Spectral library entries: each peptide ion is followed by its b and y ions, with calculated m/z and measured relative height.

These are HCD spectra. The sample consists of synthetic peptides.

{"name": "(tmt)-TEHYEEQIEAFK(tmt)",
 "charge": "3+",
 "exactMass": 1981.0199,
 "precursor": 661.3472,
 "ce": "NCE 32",
 "peak_mz": [262.176,299.163,376.276,380.695,445.216,460.260,509.738,523.344,573.767,594.381,597.319,630.309,694.830,723.424,730.349,760.383,836.508,889.425,964.567,1018.468,1093.609,1146.526,1222.652,1259.611],
 "h": [3,14,26,14,45,10,59,38,100,48,35,13,10,69,2,14,25,12,6,15,4,10,2,1],
 "annotation": ["y2++","b3++","y1","b4++","b5++","b2","b6++","y2","b7++","y3","b3","b8++","b9++","y4","b10++","b4","y5","b5","y6","b6","y7","b7","y8","b8"]}

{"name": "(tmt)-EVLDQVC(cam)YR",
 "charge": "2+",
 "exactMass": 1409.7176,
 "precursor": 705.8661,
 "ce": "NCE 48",
 "peak_mz": [175.119,338.182,359.213,458.281,498.213,571.365,597.281,686.392,725.340,814.451,840.367,913.519,953.451,1052.519],
 "h": [65,18,100,67,13,31,6,94,37,27,4,2,3,6],
 "annotation": ["y1","y2","b1","b2","y3","b3","y4","b4","y5","b5","y6","b6","y7","y8"]}

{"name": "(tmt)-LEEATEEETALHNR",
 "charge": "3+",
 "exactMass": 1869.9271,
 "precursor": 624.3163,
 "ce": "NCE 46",
 "peak_mz": [175.119,213.614,270.156,289.162,343.254,426.221,472.297,539.305,601.339,610.342,672.377,711.390,773.424,840.432,902.467,969.475,1031.509],
 "h": [78,14,4,25,33,39,71,25,100,19,57,23,27,8,21,4,7],
 "annotation": ["y1","y3++","y4++","y2","b1","y3","b2","y4","b3","y5","b4","y6","b5","y7","b6","y8","b7"]}

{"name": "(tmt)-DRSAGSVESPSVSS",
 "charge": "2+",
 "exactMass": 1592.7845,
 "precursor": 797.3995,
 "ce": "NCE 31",
 "peak_mz": [193.082,292.150,345.197,451.748,476.235,501.298,516.270,559.786,563.267,608.312,651.828,659.367,701.362,716.389,744.878,803.421,902.489,1031.532,1118.564,1249.602,1302.649,1401.717],
 "h": [9,3,9,3,33,2,32,30,12,9,92,3,100,2,78,3,5,17,20,3,5,2],
 "annotation": ["y2","y3","b1","b7++","y5","b2","b8++","b9++","y6","b10++","b11++","b4","b12++","b5","b13++","b6","b7","b8","b9","y13","b11","b12"]}

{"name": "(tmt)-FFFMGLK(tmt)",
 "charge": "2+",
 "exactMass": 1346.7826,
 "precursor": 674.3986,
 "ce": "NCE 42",
 "peak_mz": [376.276,377.239,489.360,524.307,546.381,671.375,677.422,802.416,824.490,859.437,971.559,972.521],
 "h": [83,100,15,70,56,49,32,18,24,34,18,11],
 "annotation": ["y1","b1","y2","b2","y3","b3","y4","b4","y5","b5","y6","b6"]}

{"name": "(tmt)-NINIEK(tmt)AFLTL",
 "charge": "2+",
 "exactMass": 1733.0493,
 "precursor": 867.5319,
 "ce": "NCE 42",
 "peak_mz": [132.102,233.150,344.213,457.297,571.340,585.866,621.385,684.424,694.919,751.461,801.985,813.467,921.597,1050.640,1163.724,1170.725,1277.767,1390.851],
 "h": [1,5,100,35,63,45,54,22,38,10,3,29,6,7,2,2,3,1],
 "annotation": ["y1","y2","b1","b2","b3","b6++","b7++","b4","b8++","b9++","b10++","b5","y6","y7","y8","b6","y9","y10"]}

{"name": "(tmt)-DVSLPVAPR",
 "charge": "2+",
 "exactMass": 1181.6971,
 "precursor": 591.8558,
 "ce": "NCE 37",
 "peak_mz": [175.119,272.172,343.209,345.197,442.277,444.266,531.298,539.330,644.382,652.414,739.446,741.434,838.515,840.503,911.540],
 "h": [11,16,6,31,2,14,42,28,100,8,24,15,64,32,24],
 "annotation": ["y1","y2","y3","b1","y4","b2","b3","y5","b4","y6","y7","b5","y8","b6","b7"]}

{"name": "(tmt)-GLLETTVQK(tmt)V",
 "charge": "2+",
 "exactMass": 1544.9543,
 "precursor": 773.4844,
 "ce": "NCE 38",
 "peak_mz": [287.192,400.276,475.344,513.360,603.403,642.402,702.471,714.945,743.450,803.519,844.498,904.567,943.566,1033.609,1071.625,1146.693,1259.777],
 "h": [62,100,53,65,63,74,30,51,35,30,45,40,31,27,26,21,5],
 "annotation": ["b1","b2","y2","b3","y3","b4","y4","b9++","b5","y5","b6","y6","b7","y7","b8","y8","y9"]}

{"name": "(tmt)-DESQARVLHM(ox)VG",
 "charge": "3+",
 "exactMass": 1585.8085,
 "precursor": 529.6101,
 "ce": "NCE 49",
 "peak_mz": [175.108,322.143,345.197,458.738,474.240,508.272,561.272,564.814,633.344,689.330,760.367,916.469,1128.621],
 "h": [2,3,32,100,14,34,8,29,5,11,9,2,2],
 "annotation": ["y2","y3","b1","b6++","b2","b7++","b3","b8++","b9++","b4","b5","b6","b8"]}

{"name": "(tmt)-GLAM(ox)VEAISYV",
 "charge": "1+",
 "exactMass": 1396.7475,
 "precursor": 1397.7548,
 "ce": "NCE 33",
 "peak_mz": [287.192,400.276,471.313,618.348,717.417,846.459,917.496,1030.580,1117.612,1280.676],
 "h": [16,44,67,48,31,72,100,64,26,7],
 "annotation": ["b1","b2","b3","b4","b5","b6","b7","b8","b9","b10"]}

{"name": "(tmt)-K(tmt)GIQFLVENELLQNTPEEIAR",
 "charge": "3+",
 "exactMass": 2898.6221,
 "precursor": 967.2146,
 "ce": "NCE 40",
 "peak_mz": [175.119,246.156,294.218,322.728,357.693,359.240,379.270,443.300,488.283,516.834,573.376,587.428,617.325,622.910,644.450,687.431,714.378,744.453,757.534,808.974,815.426,865.516,885.592,929.469,1032.661,1057.527,1145.745,1170.611,1244.813,1283.695,1373.856,1412.738,1526.781,1655.823],
 "h": [21,7,2,7,1,13,20,92,13,100,84,10,3,39,8,32,27,20,10,18,9,2,16,16,12,14,9,13,4,6,2,2,3,2],
 "annotation": ["y1","y2","b1++","b2++","y6++","y3","b3++","b4++","y4","b5++","b6++","b1","y5","b7++","b2","b8++","y6","b9++","b3","b10++","y7","b11++","b4","y8","b5","y9","b6","y10","b7","y11","b8","y12","y13","y14"]}

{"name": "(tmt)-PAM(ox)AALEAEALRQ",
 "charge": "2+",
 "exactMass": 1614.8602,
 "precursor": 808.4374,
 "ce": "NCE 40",
 "peak_mz": [147.076,303.178,327.223,398.260,416.262,487.299,545.295,616.333,687.378,800.454,816.421,929.505,1000.534,1071.579,1129.576,1200.613],
 "h": [31,17,7,77,13,77,14,22,100,10,15,29,42,45,8,7],
 "annotation": ["y1","y2","b1","b2","y3","y4","b3","b4","y6","b6","y7","y8","b8","y10","b9","b10"]}